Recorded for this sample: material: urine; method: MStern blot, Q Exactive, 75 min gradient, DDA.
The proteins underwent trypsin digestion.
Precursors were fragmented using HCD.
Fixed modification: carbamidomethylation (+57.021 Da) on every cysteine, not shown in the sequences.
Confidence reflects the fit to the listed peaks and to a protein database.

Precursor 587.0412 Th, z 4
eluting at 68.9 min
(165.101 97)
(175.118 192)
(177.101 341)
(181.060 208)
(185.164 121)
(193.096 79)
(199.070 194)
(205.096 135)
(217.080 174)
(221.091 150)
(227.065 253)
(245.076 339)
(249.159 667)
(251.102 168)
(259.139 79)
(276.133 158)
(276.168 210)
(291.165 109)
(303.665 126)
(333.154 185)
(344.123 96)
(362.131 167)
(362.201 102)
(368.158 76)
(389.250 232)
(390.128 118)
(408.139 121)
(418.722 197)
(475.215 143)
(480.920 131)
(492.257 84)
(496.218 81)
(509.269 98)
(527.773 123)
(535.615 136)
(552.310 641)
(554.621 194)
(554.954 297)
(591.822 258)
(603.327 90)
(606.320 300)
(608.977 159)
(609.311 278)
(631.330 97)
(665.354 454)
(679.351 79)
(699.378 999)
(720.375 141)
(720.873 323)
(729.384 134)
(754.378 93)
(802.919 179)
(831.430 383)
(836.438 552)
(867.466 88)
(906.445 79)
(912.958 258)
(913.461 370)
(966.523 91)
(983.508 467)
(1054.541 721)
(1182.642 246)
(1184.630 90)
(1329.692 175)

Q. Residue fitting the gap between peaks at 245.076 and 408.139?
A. A residue mass of 163.063, that of tyrosine (Y), matches the observed gap of 163.063.

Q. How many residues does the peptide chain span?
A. Its length is 18 residues.

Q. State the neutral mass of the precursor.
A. Neutral mass: 2344.136 Da; formula: (m/z − 1.00728) × 4.

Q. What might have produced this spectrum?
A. EDYIYGFQFKAFHFYLTR
Match confidence: very high
Alternatives: n/a

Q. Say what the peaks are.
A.
699.378  y5
1054.541  y8
552.310  y4
836.438  y6
983.508  y7
665.354  y10 2+
831.430  y13 2+
913.461  y14 2+ iso1
177.101  int. GF-CO
245.076  b2
720.873  y11-NH3 2+
554.954  y13 3+ iso1
609.311  y14 3+ iso1
912.958  y14 2+
591.822  y9 2+
227.065  b2-H2O
1182.642  y9
389.250  y3
276.168  y2
418.722  y6 2+
554.621  y13 3+
175.118  y1
333.154  int. GFQ
802.919  y12 2+
1329.692  y10
217.080  a2
608.977  y14 3+
276.133  int. FQ
221.091  int. YG
720.375  y11-H2O 2+
535.615  y12 3+
205.096  int. GF
729.384  y11 2+
527.773  y8 2+
408.139  b3
390.128  b3-H2O
492.257  y7 2+
496.218  int. YGFQ
193.096  int. YG-CO
259.139  y2-NH3
368.158  int. YGF